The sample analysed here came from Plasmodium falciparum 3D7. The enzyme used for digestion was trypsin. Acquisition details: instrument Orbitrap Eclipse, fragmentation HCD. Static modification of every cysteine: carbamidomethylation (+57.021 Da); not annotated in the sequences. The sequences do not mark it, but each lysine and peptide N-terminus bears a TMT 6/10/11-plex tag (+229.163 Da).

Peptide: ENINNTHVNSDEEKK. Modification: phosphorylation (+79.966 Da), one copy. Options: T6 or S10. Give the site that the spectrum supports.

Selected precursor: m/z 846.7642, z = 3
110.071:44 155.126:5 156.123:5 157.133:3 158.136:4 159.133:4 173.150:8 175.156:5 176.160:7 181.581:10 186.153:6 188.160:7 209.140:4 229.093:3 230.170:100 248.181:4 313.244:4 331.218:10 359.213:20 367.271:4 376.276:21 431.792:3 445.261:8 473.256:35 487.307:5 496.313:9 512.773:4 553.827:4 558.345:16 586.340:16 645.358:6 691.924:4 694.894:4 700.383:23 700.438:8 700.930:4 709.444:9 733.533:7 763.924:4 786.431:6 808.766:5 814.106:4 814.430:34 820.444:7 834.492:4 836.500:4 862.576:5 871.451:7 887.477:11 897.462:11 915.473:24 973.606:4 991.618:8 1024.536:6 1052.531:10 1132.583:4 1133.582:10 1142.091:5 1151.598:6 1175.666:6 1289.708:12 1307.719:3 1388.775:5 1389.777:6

The answer is S10, corresponding to ENINNTHVNS[Phospho]DEEKK. Take b_6 at 915.473, b_7 at 1052.531 and b_8 at 1151.598: this evidence fits S10 and not T6.

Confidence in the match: 0.99
Peak labels: 376.276 -> y_1, 733.533 -> y_2, 367.271 -> y_2^2+, 862.576 -> y_3, 431.792 -> y_3^2+, 991.618 -> y_4, 496.313 -> y_4^2+, 553.827 -> y_5^2+, 359.213 -> b_1, 473.256 -> b_2, 586.340 -> b_3, 700.383 -> b_4, 814.430 -> b_5, 915.473 -> b_6, 1052.531 -> b_7, 1151.598 -> b_8, 973.606 -> y_4-H2O, 487.307 -> y_4-H2O^2+, 1175.666 -> y_6-H3PO4, 1289.708 -> y_7-H3PO4, 645.358 -> y_7-H3PO4^2+, 1388.775 -> y_8-H3PO4, 694.894 -> y_8-H3PO4^2+, 897.462 -> b_6-H2O, 1133.582 -> b_8-H2O, 331.218 -> a_1, 445.261 -> a_2, 558.345 -> a_3, 786.431 -> a_5, 887.477 -> a_6, 1024.536 -> a_7, 814.106 -> precursor-H3PO4^3+, 229.093 -> int NN, 110.071 -> H immonium, 230.170 -> whole tag, 1389.777 -> y_8-H3PO4 13C